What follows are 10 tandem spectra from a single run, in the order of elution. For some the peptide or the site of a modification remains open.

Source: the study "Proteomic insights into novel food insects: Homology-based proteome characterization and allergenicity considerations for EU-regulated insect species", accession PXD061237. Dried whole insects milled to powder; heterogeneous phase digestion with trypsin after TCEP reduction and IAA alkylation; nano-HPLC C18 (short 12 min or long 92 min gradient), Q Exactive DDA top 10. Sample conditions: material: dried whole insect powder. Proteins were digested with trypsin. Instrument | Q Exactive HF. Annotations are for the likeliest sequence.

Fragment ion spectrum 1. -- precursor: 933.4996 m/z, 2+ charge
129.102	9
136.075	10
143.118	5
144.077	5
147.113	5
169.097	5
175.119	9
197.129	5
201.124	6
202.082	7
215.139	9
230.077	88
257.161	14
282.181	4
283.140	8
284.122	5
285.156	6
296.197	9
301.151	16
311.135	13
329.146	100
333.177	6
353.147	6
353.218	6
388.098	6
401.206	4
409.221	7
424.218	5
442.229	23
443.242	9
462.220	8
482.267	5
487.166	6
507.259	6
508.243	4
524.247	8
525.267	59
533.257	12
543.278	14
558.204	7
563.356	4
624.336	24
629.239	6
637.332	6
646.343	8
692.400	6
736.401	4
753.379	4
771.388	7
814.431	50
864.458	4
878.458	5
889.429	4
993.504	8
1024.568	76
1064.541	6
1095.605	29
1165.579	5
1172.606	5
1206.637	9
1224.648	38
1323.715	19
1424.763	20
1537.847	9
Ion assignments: 147.113 [y1] | 333.177 [y3] | 462.220 [y4] | 533.257 [y5] | 646.343 [y6] | 814.431 [y8] | 1024.568 [y10] | 1095.605 [y11] | 1224.648 [y12] | 1323.715 [y13] | 1424.763 [y14] | 1537.847 [y15] | 230.077 [b2] | 329.146 [b3] | 442.229 [b4] | 543.278 [b5] | 771.388 [b7] | 129.102 [y1-18] | 1206.637 [y12-18] | 311.135 [b3-18] | 424.218 [b4-18] | 525.267 [b5-18] | 624.336 [b6-18] | 753.379 [b7-18] | 202.082 [a2] | 301.151 [a3] | 169.097 [int(AP)] | 197.129 [int(LT-18)] | 201.124 [int(TV)] | 215.139 [int(LT)] | 282.181 [int(APL)] | 353.218 [int(PALA)] | 401.206 [int(TVEA)] | 563.356 [int(PLPALA)]
Shortlist:
  [Carbamidomethyl]-DGVLTVEAPLPALAEGEK 60%
  D[Carbamidomethyl]GVLTVEAPLPALAEGEK 10%
Same sequence; the site is what is uncertain.

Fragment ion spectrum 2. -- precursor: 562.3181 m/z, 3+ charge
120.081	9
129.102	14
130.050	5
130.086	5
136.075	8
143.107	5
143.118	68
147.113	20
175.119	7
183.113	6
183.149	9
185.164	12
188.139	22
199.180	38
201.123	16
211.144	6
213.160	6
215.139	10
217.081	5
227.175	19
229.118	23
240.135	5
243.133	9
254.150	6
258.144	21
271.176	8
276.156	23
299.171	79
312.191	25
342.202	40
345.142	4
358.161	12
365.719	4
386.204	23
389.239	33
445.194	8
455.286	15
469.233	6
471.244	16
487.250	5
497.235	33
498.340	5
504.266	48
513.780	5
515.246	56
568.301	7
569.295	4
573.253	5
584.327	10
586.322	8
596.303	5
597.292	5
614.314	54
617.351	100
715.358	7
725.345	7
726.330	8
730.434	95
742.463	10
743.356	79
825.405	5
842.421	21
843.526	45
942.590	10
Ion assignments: 147.113 [y1] | 276.156 [y2] | 389.239 [y3] | 504.266 [y4] | 617.351 [y5] | 730.434 [y6] | 365.719 [y6^2] | 843.526 [y7] | 942.590 [y8] | 299.171 [b2] | 386.204 [b3] | 515.246 [b4] | 614.314 [b5] | 743.356 [b6] | 842.421 [b7] | 129.102 [y1-18] | 130.086 [y1-17] | 258.144 [y2-18] | 497.235 [b4-18] | 596.303 [b5-18] | 597.292 [b5-17] | 725.345 [b6-18] | 726.330 [b6-17] | 825.405 [b7-17] | 143.118 [a1] | 271.176 [a2] | 487.250 [a4] | 586.322 [a5] | 715.358 [a6] | 185.164 [int(VL-28)] | 199.180 [int(LI-28)] | 201.123 [int(EV-28)] | 213.160 [int(VL)] | 215.139 [int(LE-28)] | 217.081 [int(SE)] | 227.175 [int(LI)] | 229.118 [int(EV)] | 243.133 [int(LE)] | 342.202 [int(EVL)] | 345.142 [int(QSE)] | 358.161 [int(EVE)] | 445.194 [int(SEVE)] | 455.286 [int(EVLI)] | 471.244 [int(IDLE)]
Shortlist:
  [Carbamidomethyl]-LQSEVEVLIIDLEK 70%

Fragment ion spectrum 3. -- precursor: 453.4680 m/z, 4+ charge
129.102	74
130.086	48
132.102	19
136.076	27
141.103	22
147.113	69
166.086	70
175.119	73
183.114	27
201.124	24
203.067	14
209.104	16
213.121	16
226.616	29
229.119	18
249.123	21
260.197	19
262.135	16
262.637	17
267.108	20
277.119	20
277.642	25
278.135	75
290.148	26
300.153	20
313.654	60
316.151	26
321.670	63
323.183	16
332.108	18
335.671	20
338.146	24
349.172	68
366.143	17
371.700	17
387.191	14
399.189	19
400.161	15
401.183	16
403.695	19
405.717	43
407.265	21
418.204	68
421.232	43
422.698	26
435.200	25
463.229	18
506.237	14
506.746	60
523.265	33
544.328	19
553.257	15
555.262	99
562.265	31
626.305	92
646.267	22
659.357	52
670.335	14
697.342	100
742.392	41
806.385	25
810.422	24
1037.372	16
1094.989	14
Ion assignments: 175.119 [y1] | 290.148 [y2] | 418.204 [y3] | 555.262 [y4] | 278.135 [y4^2] | 626.305 [y5] | 313.654 [y5^2] | 697.342 [y6] | 349.172 [y6^2] | 810.422 [y7] | 405.717 [y7^2] | 463.229 [y8^2] | 506.746 [y9^2] | 323.183 [b2] | 226.616 [b3^2] | 523.265 [b4] | 262.135 [b4^2] | 670.335 [b5] | 335.671 [b5^2] | 401.183 [y3-17] | 562.265 [y10-18^2] | 435.200 [b3-17] | 506.237 [b4-17] | 201.124 [int(DL-28)] | 203.067 [int(SD)] | 209.104 [int(AH)] | 229.119 [int(DL)] | 249.123 [int(FE-28)] | 277.119 [int(FE)] | 300.153 [int(DLA)] | 316.151 [int(SDL)] | 332.108 [int(ESD)] | 387.191 [int(SDLA)]
Shortlist:
  KH[Carbamidomethyl]EAFESDLAAHQDR 50%
  [Carbamidomethyl]-KHEAFESDLAAHQDR 25%
Same sequence; the site is what is uncertain.

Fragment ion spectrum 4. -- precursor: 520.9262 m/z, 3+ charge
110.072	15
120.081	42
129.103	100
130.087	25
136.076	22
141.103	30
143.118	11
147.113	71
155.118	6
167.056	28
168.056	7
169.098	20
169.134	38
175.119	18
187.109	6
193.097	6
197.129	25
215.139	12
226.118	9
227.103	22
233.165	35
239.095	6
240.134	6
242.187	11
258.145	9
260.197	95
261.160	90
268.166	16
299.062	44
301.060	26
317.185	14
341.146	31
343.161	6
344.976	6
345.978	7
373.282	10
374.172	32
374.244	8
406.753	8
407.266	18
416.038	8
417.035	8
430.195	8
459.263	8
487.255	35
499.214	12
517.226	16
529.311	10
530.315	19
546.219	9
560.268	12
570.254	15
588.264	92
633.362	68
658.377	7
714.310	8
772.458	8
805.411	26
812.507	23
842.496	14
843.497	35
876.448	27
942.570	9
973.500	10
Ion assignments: 147.113 [y1] | 260.197 [y2] | 407.266 [y3] | 633.362 [y5] | 317.185 [y5^2] | 805.411 [y7] | 876.448 [y8] | 973.500 [y9] | 487.255 [y9^2] | 258.145 [b3] | 430.195 [b5] | 517.226 [b6] | 588.264 [b7] | 129.103 [y1-18] | 130.087 [y1-17] | 242.187 [y2-18] | 240.134 [b3-18] | 499.214 [b6-18] | 570.254 [b7-18] | 560.268 [a7] | 226.118 [int(PAG)] | 341.146 [int(PAGD)] | 343.161 [int(IGGD)] | 374.172 [int(PEF)] | 120.081 [immonium F]
Shortlist:
  SIGGDSAPAGDPEFIK 75%

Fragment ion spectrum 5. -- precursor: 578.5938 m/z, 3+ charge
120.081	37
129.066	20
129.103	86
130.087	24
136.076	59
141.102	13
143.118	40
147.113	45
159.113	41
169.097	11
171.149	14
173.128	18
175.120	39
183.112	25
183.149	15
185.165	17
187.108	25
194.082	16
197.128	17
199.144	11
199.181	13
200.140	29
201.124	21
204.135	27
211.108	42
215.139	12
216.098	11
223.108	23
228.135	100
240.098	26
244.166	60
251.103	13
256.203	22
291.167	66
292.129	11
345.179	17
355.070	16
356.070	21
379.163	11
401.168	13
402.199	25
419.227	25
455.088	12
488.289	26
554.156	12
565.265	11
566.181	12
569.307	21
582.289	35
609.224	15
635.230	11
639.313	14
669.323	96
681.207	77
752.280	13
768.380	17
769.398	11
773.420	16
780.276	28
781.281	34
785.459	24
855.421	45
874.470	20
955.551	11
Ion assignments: 147.113 [y1] | 204.135 [y2] | 291.167 [y3] | 419.227 [y4] | 582.289 [y5] | 669.323 [y6] | 855.421 [y8] | 228.135 [b2] | 566.181 [b5] | 681.207 [b6] | 780.276 [b7] | 129.103 [y1-18] | 130.087 [y1-17] | 187.108 [y2-17] | 402.199 [y4-17] | 565.265 [y5-17] | 211.108 [b2-17] | 200.140 [a2] | 752.280 [a7] | 171.149 [int(VV-28)] | 199.144 [int(VV)] | 216.098 [int(QS)] | 223.108 [int(SY-28)] | 251.103 [int(SY)] | 292.129 [int(YQ)] | 379.163 [int(SYQ)] | 136.076 [immonium Y]
Shortlist:
  VQVGEDVVSVSYQSGK, carrying an iron(III) ion in place of three protons (+52.911 Da) at an undetermined site 90%
Protein: Vitellogenin B (A0A4Y5R7W2)

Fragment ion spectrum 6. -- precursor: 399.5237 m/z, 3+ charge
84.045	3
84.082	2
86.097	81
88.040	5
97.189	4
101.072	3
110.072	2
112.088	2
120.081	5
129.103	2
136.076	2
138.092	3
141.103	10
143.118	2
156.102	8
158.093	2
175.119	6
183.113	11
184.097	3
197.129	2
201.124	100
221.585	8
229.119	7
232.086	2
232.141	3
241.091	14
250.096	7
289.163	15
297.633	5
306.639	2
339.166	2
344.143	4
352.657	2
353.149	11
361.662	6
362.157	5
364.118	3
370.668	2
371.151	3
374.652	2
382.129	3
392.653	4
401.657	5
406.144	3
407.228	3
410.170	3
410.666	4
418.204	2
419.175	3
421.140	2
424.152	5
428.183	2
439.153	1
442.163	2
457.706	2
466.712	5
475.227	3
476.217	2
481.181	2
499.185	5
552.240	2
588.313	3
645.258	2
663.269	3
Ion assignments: 175.119 [y1] | 232.141 [y2] | 289.163 [y3] | 442.163 [y4] | 221.585 [y4^2] | 499.185 [y5] | 250.096 [y5^2] | 306.639 [y6^2] | 370.668 [y7^2] | 428.183 [y8^2] | 229.119 [b2] | 158.093 [y1-17] | 424.152 [y4-18] | 241.091 [y5-18^2] | 297.633 [y6-18^2] | 361.662 [y7-18^2] | 362.157 [y7-17^2] | 419.175 [y8-18^2] | 88.040 [a1] | 201.124 [a2] | 84.045 [immonium Q-17] | 86.097 [immonium L/I] | 101.072 [immonium Q] | 112.088 [immonium R-17]
Shortlist:
  DLLDQIGEGGR with an aluminium ion in place of three protons (+23.958 Da) (unlocalised) 90%

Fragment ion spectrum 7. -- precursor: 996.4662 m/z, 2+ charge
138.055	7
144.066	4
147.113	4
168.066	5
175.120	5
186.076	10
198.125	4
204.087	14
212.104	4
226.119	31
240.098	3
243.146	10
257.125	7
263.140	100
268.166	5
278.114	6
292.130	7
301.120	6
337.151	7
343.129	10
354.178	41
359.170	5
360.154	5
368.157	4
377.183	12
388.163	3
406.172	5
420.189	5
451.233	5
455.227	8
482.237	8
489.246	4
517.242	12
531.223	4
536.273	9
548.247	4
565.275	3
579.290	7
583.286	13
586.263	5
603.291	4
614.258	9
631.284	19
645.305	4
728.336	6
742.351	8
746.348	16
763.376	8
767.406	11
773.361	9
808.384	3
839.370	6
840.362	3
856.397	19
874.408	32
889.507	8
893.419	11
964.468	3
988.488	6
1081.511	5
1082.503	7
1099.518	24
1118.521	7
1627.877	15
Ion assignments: 263.140 [y2] | 377.183 [y3] | 893.419 [y7] | 1118.521 [y9] | 455.227 [b4] | 583.286 [b5] | 746.348 [b6] | 874.408 [b7] | 1099.518 [b9] | 359.170 [y3-18] | 360.154 [y3-17] | 565.275 [b5-18] | 728.336 [b6-18] | 856.397 [b7-18] | 1081.511 [b9-18] | 198.125 [int(PQ-28)] | 212.104 [int(NP)] | 226.119 [int(PQ)] | 257.125 [int(QQ)] | 278.114 [int(YN)] | 292.130 [int(QY)] | 354.178 [int(PQQ)] | 406.172 [int(QYN)] | 420.189 [int(QQY)] | 451.233 [int(QPQP)] | 482.237 [int(PQQQ)] | 517.242 [int(QYQP)] | 548.247 [int(QQQY)] | 579.290 [int(PQPQQ)] | 631.284 [int(PQQYN)] | 645.305 [int(PQQQY)] | 742.351 [int(PQPQQY)] | 773.361 [int(PQQQYQ)]
Shortlist:
  TPQQQYQPQPQQYNPF 90%
Modified residues: none
Calculated mass: 1990.9173 Da
Explained intensity: 70%
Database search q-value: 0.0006
Protein: Endocuticle structural glycoprotein Abd-2 (Abd-2, A0A222NTA3)
Cleavage: one end was not made by the enzyme
Order not shown by the fragments: T1-Q4, P8-Q9, P10-Y13, P15-F16

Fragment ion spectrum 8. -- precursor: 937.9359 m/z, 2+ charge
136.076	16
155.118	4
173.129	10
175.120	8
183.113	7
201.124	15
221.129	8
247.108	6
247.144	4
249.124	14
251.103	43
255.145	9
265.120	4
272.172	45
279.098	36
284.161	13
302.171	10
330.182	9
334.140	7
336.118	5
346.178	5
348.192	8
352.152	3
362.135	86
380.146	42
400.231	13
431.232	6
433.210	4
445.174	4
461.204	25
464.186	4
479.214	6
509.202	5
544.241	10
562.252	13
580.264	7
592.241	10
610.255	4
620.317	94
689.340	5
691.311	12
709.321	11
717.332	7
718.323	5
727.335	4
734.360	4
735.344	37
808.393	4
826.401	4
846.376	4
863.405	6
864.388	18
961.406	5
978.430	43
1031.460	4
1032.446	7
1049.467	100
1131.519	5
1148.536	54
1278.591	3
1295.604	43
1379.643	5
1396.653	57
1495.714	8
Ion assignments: 175.120 [y1] | 272.172 [y2] | 400.231 [y3] | 620.317 [y5] | 735.344 [y6] | 864.388 [y7] | 978.430 [y8] | 1049.467 [y9] | 1148.536 [y10] | 1295.604 [y11] | 1396.653 [y12] | 1495.714 [y13] | 279.098 [b2] | 380.146 [b3] | 479.214 [b4] | 580.264 [b5] | 727.335 [b6] | 826.401 [b7] | 255.145 [y2-17] | 718.323 [y6-17] | 846.376 [y7-18] | 961.406 [y8-17] | 1031.460 [y9-18] | 1032.446 [y9-17] | 1131.519 [y10-17] | 362.135 [b3-18] | 461.204 [b4-18] | 562.252 [b5-18] | 709.321 [b6-18] | 808.393 [b7-18] | 251.103 [a2] | 352.152 [a3] | 173.129 [int(TV-28)] | 183.113 [int(TV-18)] | 201.124 [int(TV)] | 221.129 [int(TF-28)] | 247.108 [int(YT-18)] | 247.144 [int(FV)] | 249.124 [int(TF)] | 265.120 [int(YT)] | 284.161 [int(TVT-18)] | 302.171 [int(TVT)] | 330.182 [int(VTF-18)] | 336.118 [int(N[Deamidated]GY)] | 348.192 [int(VTF)] | 136.076 [immonium Y]
Shortlist:
  DYTVTFVANEN[Deamidated]GYQPR 99%
Modified residues: deamidation on N11
Calculated mass: 1873.8483 Da
Explained intensity: 90%
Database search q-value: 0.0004
Order not shown by the fragments: D1-Y2, G12-Y13

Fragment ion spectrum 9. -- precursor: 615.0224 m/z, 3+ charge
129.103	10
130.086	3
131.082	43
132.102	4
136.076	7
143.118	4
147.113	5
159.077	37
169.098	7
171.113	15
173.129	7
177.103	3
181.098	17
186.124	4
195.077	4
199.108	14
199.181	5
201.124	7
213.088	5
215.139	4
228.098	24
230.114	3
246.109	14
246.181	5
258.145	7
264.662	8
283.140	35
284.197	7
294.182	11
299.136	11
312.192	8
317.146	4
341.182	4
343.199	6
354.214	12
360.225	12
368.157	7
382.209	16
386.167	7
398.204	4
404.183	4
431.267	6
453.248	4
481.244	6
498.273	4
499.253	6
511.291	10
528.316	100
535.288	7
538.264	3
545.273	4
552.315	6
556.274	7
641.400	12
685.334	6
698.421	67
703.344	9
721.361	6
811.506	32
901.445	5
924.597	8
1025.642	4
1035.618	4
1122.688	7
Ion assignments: 147.113 [y1] | 246.181 [y2] | 360.225 [y3] | 431.267 [y4] | 528.316 [y5] | 264.662 [y5^2] | 641.400 [y6] | 698.421 [y7] | 811.506 [y8] | 924.597 [y9] | 1025.642 [y10] | 1122.688 [y11] | 159.077 [b2] | 246.109 [b3] | 317.146 [b4] | 404.183 [b5] | 721.361 [b8] | 129.103 [y1-18] | 130.086 [y1-17] | 343.199 [y3-17] | 511.291 [y5-17] | 228.098 [b3-18] | 299.136 [b4-18] | 386.167 [b5-18] | 499.253 [b6-18] | 556.274 [b7-18] | 703.344 [b8-18] | 901.445 [b10-18] | 131.082 [a2] | 143.118 [int(IG-28)] | 169.098 [int(PA)] | 171.113 [int(IG)] | 173.129 [int(SI-28)] | 181.098 [int(PT-18)] | 199.108 [int(PT)] | 201.124 [int(SI)] | 215.139 [int(TI)] | 230.114 [int(ASA)] | 258.145 [int(SIG)] | 283.140 [int(PAN)] | 284.197 [int(ILG)] | 294.182 [int(PTI-18)] | 312.192 [int(PTI)] | 382.209 [int(PANV)]
Shortlist:
  SASASIGFPTILGLPANVK 99%
Modified residues: none
Calculated mass: 1842.0251 Da
Explained intensity: 86%
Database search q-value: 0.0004
Protein: Vitellogenin A (VgA, A0A1L5LBJ0)
Cleavage: one end was not made by the enzyme
Order not shown by the fragments: S1-A2, I6-F8

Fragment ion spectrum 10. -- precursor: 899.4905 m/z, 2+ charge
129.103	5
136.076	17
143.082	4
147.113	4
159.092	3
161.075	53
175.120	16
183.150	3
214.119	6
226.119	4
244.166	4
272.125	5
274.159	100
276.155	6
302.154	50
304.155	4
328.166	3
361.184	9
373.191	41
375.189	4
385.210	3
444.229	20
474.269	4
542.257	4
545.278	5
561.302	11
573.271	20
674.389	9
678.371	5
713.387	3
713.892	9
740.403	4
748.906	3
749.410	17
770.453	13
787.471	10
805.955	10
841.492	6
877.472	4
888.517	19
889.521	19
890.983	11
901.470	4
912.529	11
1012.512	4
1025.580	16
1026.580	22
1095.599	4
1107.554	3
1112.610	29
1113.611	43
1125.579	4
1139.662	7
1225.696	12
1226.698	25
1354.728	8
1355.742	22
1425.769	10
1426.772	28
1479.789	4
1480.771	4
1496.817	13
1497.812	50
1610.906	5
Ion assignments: 175.120 [y1] | 361.184 [y3] | 474.269 [y4] | 561.302 [y5] | 674.389 [y6] | 787.471 [y7] | 888.517 [y8] | 1025.580 [y9] | 1112.610 [y10] | 1225.696 [y11] | 1354.728 [y12] | 1425.769 [y13] | 713.387 [y13^2] | 1496.817 [y14] | 748.906 [y14^2] | 302.154 [b2] | 373.191 [b3] | 444.229 [b4] | 573.271 [b5] | 1479.789 [y14-17] | 740.403 [y14-17^2] | 161.075 [a1] | 274.159 [a2] | 545.278 [a5] | 143.082 [int(AA)] | 272.125 [int(AAE)] | 385.210 [int(LAAE)] | 889.521 [y8+i]
Shortlist:
  [Carbamidomethyl]-MLAAELSHTLLSLGER 70%